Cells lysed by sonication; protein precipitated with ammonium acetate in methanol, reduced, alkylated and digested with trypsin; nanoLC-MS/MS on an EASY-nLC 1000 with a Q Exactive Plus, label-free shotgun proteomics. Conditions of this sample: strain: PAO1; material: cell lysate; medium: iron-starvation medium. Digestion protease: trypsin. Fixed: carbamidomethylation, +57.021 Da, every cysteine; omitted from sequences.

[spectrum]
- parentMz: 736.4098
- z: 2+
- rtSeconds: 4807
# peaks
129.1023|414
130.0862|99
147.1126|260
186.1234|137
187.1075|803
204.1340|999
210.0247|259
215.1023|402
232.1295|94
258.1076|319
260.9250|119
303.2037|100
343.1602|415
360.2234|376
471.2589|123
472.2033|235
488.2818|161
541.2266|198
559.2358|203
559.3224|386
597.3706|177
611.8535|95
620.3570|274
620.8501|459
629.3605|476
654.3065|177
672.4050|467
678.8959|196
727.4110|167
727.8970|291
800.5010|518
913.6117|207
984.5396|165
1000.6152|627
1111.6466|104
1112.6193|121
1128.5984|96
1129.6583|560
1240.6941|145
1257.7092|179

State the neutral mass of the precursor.
That works out to 1470.805 Da: (m/z − 1.00728) × 2.

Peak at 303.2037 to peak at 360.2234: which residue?
Here the gap is 57.0197, a match for glycine (G) with its residue mass of 57.0215.

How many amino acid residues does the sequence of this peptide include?
14 residues.

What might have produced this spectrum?
DVQESLKLAQGVGK
Estimated probability: 0.99

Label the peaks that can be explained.
129.10 is y1-H2O | 130.09 is y1-NH3 | 147.11 is y1 | 186.12 is y2-H2O | 187.11 is a2 | 204.13 is y2 | 215.10 is b2 | 258.11 is QE internal | 303.20 is y3 | 343.16 is b3 | 360.22 is y4 | 471.26 is y5-NH3 | 472.20 is b4 | 488.28 is y5 | 541.23 is b5-H2O | 559.24 is b5 | 559.32 is y6 | 620.36 is y12-H2O++ | 620.85 is y12-NH3++ | 629.36 is y12++ | 654.31 is b6-H2O | 672.41 is y7 | 678.90 is y13++ | 727.41 is precursor-H2O++ | 727.90 is precursor-NH3++ | 800.50 is y8 | 984.54 is b9 | 1000.62 is y10 | 1111.65 is y11-H2O | 1129.66 is y11 | 1240.69 is y12-NH3 | 1257.71 is y12

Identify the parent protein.
Transcriptional regulatory protein AlgP (algP, P15276), residues 108 to 121.

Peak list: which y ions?
y1, y2, y3, y4, y5, y6, y7, y8, y10, y11, y12 and y13.

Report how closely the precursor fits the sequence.
Calculated m/z 736.4094 implies an error of +0.6 ppm.

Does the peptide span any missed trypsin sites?
The enzyme failed to cut after K7, giving a count of 1.